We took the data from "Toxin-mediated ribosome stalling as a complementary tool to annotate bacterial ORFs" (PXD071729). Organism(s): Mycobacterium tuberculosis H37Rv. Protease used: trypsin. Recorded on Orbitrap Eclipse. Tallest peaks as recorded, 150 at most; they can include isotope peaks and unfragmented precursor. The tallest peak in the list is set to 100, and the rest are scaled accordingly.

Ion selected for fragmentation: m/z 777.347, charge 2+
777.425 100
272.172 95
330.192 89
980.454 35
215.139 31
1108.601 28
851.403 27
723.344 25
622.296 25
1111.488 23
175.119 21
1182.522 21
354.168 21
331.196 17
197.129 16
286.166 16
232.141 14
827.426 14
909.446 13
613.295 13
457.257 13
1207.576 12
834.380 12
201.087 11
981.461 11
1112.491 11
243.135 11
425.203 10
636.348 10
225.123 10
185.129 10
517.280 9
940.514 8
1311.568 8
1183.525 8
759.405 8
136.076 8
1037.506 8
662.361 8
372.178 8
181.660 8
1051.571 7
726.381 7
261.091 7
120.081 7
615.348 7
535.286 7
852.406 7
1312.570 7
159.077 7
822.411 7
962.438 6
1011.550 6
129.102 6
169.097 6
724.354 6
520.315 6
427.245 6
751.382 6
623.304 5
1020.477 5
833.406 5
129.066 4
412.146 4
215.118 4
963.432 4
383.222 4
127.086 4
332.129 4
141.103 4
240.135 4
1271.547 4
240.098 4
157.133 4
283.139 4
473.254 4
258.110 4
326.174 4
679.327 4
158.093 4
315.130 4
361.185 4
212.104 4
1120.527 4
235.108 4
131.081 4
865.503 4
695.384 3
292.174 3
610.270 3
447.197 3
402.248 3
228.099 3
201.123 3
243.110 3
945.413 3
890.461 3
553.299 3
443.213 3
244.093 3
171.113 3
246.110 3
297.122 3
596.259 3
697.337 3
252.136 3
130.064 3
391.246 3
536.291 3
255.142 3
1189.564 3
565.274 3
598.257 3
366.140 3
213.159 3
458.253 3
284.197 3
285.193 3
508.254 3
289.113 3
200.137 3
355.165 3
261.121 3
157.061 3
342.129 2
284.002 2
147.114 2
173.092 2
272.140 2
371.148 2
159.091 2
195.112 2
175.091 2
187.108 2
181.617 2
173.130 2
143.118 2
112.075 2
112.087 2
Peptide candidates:
* ELEAMEQTGGFEGR - 0.99
Molecular formula: C64H100N18O25S
Matched intensity: 32%
Cleavages seen: 12 of 13
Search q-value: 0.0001
Peak annotations: 980.454 y_9+, 215.139 a_2+, 851.403 y_8+, 723.344 y_7+, 622.296 y_6+, 1111.488 y_10+, 175.119 y_1+, 1182.522 y_11+, 354.168 b_3-H2O+, 232.141 y_2+, 834.380 y_8-NH3+, 981.461 y_9+ 13C, 1112.491 y_10+ 13C, 243.135 b_2+, 425.203 b_4-H2O+, 225.123 b_2-H2O+, 1311.568 y_12+, 1183.525 y_11+ 13C, 372.178 b_3+, 120.081 imm(F), 852.406 y_8+ 13C, 1312.570 y_12+ 13C, 962.438 y_9-H2O+, 724.354 y_7+ 13C, 623.304 y_6+ 13C, 332.129 internal EAM, 158.093 y_1-NH3+, 361.185 y_3+, 443.213 b_4+, 565.274 y_5+, 508.254 y_4+, 112.087 imm(R-NH3)